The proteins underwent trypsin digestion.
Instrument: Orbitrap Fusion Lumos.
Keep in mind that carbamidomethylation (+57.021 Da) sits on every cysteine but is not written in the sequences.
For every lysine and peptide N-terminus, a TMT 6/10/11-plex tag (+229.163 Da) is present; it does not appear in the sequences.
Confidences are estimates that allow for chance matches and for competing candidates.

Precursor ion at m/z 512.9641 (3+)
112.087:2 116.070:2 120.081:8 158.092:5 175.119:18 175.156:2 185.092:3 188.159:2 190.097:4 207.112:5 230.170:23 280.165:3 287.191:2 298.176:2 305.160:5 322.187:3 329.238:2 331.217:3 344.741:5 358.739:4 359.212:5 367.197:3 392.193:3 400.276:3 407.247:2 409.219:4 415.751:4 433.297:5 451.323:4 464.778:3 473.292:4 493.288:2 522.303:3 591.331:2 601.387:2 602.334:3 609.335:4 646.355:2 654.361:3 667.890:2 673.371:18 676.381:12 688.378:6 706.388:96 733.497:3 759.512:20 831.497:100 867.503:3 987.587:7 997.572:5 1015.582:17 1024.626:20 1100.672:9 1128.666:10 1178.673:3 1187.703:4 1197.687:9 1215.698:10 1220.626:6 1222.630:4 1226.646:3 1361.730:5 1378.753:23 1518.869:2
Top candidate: EKDPSLSFR (99%)
Theoretical neutral mass: 1535.8713 Da | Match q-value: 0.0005 | Measured neutral mass: 1535.870 Da | Stretches of unproven order: none
Explained peaks: 831.497 is b3 | 706.388 is y6 | 230.170 is tag ion | 175.119 is y1 | 673.371 is b8-17^2 | 1015.582 is b5 | 1215.698 is b7 | 1128.666 is b6 | 1100.672 is a6 | 1197.687 is b7-18 | 120.081 is immonium F | 987.587 is a5 | 688.378 is y6-18 | 158.092 is y1-17 | 359.212 is b1 | 997.572 is b5-18 | 305.160 is y2-17 | 409.219 is y3 | 1187.703 is a7 | 609.335 is y5 | 473.292 is int(KD) | 358.739 is b2^2 | 331.217 is a1 | 522.303 is y4 | 392.193 is y3-17 | 322.187 is y2 | 1178.673 is y8 | 464.778 is b4^2 | 280.165 is int(PSL-18) | 185.092 is int(PS) | 298.176 is int(PSL) | 407.247 is b3-18^2 | 112.087 is immonium R-17